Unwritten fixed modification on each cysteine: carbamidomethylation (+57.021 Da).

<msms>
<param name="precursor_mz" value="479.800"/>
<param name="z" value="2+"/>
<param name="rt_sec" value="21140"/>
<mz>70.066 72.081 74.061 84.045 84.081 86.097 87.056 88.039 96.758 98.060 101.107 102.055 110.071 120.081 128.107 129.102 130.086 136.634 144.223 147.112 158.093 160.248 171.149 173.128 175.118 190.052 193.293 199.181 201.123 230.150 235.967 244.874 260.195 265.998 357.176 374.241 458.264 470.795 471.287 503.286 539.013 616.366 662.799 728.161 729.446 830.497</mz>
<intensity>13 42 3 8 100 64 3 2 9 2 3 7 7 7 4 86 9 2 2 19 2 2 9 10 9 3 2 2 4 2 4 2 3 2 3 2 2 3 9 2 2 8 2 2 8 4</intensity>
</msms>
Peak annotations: {"147.112": "y(1) +K", "260.195": "y(2) +I", "374.241": "y(3) +N", "503.286": "y(4) +E", "616.366": "y(5) +L", "729.446": "y(6) +I", "830.497": "y(7) +T", "230.150": "b(2) +KT", "129.102": "y(1)-H2O", "130.086": "y(1)-NH3", "101.107": "a(1)", "470.795": "precursor-H2O(2+)", "471.287": "precursor-NH3(2+)", "357.176": "internal-LEN", "74.061": "imm. T", "84.045": "imm. E-H2O", "84.081": "imm. K-NH3", "86.097": "imm. L/I", "87.056": "imm. N", "102.055": "imm. E"}
Putative peptide: KTILENIK
Confidence: 99%
Formula: C43H79N11O13; Monoisotopic mass: 957.5859 Da; Share of listed intensity explained: 70%; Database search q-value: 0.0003; Neutral mass: 957.585 Da; Residues the ladder does not order: none

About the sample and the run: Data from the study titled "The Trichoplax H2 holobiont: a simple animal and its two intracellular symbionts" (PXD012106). Sample source (organism): Trichoplax sp. H2. Experimental condition: material: whole animals. Digestion protease: trypsin. Instrument = Q Exactive; fragmentation = HCD.